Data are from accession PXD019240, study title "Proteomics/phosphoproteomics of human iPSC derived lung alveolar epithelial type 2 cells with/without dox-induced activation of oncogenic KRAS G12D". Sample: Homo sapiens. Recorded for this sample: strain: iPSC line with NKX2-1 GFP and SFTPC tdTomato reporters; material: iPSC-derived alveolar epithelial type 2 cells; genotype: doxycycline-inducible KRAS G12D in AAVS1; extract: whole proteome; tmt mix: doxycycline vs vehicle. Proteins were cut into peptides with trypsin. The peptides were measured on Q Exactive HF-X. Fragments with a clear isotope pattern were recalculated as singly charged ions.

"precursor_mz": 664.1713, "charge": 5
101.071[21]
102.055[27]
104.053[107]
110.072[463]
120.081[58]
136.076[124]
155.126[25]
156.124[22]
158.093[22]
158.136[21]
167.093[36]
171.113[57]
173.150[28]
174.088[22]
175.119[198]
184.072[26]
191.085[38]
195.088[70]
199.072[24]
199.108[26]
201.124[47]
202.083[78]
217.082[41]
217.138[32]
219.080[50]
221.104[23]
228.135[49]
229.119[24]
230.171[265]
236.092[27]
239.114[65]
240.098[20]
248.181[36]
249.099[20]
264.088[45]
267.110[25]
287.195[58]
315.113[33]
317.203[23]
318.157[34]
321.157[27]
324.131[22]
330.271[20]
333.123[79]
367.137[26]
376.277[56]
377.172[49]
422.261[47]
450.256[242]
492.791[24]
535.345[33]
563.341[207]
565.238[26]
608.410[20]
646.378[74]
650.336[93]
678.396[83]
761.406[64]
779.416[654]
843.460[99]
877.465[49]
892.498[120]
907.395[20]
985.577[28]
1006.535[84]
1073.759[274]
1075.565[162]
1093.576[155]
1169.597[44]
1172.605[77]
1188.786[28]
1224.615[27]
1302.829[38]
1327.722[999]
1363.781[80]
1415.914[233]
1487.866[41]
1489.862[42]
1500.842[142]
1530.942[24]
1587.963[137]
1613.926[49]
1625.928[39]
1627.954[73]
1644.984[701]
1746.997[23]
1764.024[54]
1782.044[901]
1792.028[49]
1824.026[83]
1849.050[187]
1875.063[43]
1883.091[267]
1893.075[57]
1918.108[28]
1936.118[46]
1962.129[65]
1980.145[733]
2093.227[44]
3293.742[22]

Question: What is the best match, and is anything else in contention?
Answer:
1. (tmt)-GYLTDLNSMIPTHGGDINDIK(tmt)K(tmt)AR	confident, 99%

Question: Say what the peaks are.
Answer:
- 175.119: y(1)
- 1073.759: y(5)
- 1188.786: y(6)
- 1302.829: y(7)
- 1415.914: y(8)
- 1530.942: y(9)
- 1587.963: y(10)
- 1644.984: y(11)
- 1782.044: y(12)
- 1883.091: y(13)
- 1980.145: y(14)
- 2093.227: y(15)
- 287.195: b(1)
- 450.256: b(2)
- 563.341: b(3)
- 779.416: b(5)
- 892.498: b(6)
- 1006.535: b(7)
- 1093.576: b(8)
- 1224.615: b(9)
- 158.093: y(1)-NH3
- 1627.954: y(11)-NH3
- 1764.024: y(12)-H2O
- 1962.129: y(14)-H2O
- 646.378: b(4)-H2O
- 761.406: b(5)-H2O
- 1075.565: b(8)-H2O
- 422.261: a(2)
- 535.345: a(3)
- 167.093: internal-HG-CO
- 171.113: internal-PT-CO
- 174.088: internal-NS-CO
- 184.072: internal-NS-H2O
- 191.085: internal-SM-CO
- 195.088: internal-HG
- 199.072: internal-TD-H2O
- 199.108: internal-PT
- 201.124: internal-DL-CO
- 202.083: internal-NS
- 217.082: internal-TD
- 219.080: internal-SM
- 221.104: internal-TH-H2O
- 228.135: internal-LN
- 229.119: internal-DL
- 239.114: internal-TH
- 315.113: internal-NSM-H2O
- 333.123: internal-NSM
- 367.137: internal-HGGD
- 565.238: internal-PTHGGD
- 104.053: imm(M)
- 110.072: imm(H)
- 136.076: imm(Y)
- 230.171: tag ion

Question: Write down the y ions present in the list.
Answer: y1, y5, y6, y7, y8, y9, y10, y11, y12, y13, y14 and y15.

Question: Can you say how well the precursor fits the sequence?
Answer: Since the calculated m/z is 664.1716, the error works out to -0.5 ppm.

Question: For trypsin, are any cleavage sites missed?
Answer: The count is 2, after K21 and K22.